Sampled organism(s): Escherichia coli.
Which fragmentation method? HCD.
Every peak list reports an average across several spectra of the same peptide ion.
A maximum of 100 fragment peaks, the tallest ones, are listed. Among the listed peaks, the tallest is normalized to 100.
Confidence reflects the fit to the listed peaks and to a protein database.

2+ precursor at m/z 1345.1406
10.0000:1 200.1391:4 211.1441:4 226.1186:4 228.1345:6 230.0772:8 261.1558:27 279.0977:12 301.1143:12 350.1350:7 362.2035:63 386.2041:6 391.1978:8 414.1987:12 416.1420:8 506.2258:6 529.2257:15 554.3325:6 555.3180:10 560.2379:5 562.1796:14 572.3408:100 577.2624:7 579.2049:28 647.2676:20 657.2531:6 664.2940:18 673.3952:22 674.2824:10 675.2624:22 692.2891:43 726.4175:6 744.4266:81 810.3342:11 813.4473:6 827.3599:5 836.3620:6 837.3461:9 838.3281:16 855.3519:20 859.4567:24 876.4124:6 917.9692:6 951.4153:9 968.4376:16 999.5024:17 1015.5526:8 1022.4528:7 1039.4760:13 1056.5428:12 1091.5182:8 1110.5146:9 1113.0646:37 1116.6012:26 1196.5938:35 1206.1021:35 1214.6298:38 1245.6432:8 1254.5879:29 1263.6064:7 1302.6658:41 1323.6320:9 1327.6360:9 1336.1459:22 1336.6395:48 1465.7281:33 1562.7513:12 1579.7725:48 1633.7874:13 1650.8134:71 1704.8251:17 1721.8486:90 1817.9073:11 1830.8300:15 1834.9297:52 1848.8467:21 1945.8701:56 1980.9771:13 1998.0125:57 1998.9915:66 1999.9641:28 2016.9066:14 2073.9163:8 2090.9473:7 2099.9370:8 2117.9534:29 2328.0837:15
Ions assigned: y2 +NK (261.1558); y3 +T (362.2035); y5 +PI (572.3408); y6 +T (673.3952); y7 +A (744.4266); y8 +N[Deamidated] (859.4567); y9 +R (1015.5526); y10 +T (1116.6012); y11 +E (1245.6432); y12 +G (1302.6658); y13 +Y (1465.7281); y14 +N (1579.7725); y15 +A (1650.8134); y16 +A (1721.8486); y17 +L (1834.9297); y17²⁺ (917.9692); y18²⁺ +Y (999.5024); y20²⁺ +NI (1113.0646); y22²⁺ +AN[Deamidated] (1206.1021); y23²⁺ +D (1263.6064); b2 +YD (279.0977); b3 +A (350.1350); b5 +N[Deamidated]N (579.2049); b6 +I (692.2891); b7 +Y (855.3519); b8 +L (968.4376); b9 +A (1039.4760); b10 +A (1110.5146); b16 (1830.8300); b17 +N[Deamidated] (1945.8701); b18 +A (2016.9066); b19 +T (2117.9534); b21 +PI (2328.0837); y5-H2O (554.3325); y5-NH3 (555.3180); y7-H2O (726.4175); y14-NH3 (1562.7513); y15-NH3 (1633.7874); y16-NH3 (1704.8251); y17-NH3 (1817.9073); y18-NH3 (1980.9771); b5-NH3 (562.1796); b6-H2O (674.2824); b6-NH3 (675.2624); b7-H2O (837.3461); b7-NH3 (838.3281); b8-NH3 (951.4153); b9-NH3 (1022.4528); b19-H2O (2099.9370); a6 (664.2940); a7 (827.3599); precursor-H2O²⁺ (1336.1459); precursor-NH3²⁺ (1336.6395); int(NI-CO) (200.1391); int(PI) (211.1441); int(NI) (228.1345); int(N[Deamidated]N) (230.0772); int(AN[Deamidated]N) (301.1143); int(NIY) (391.1978); int(AN[Deamidated]NI) (414.1987); int(DAN[Deamidated]N) (416.1420); int(N[Deamidated]NIY) (506.2258)
Best match: YDAN[Deamidated]NIYLAANYGETRN[Deamidated]ATPITNK
How sure: highly likely, 90%
Next best: YDANN[Deamidated]IYLAANYGETRN[Deamidated]ATPITNK (less likely, 5%)
Too few site-determining ions to place the modification firmly.
Molecular formula: C117H177N31O42
Theoretical neutral mass: 2688.2667 Da
Intensity explained: 77%
Bond coverage: 21 of 23
Source protein: Outer membrane porin F (ompF, P02931)
Position in protein: 242-265
Taxon: Escherichia coli
Residues whose order the peaks leave open: P20-I21, N23-K24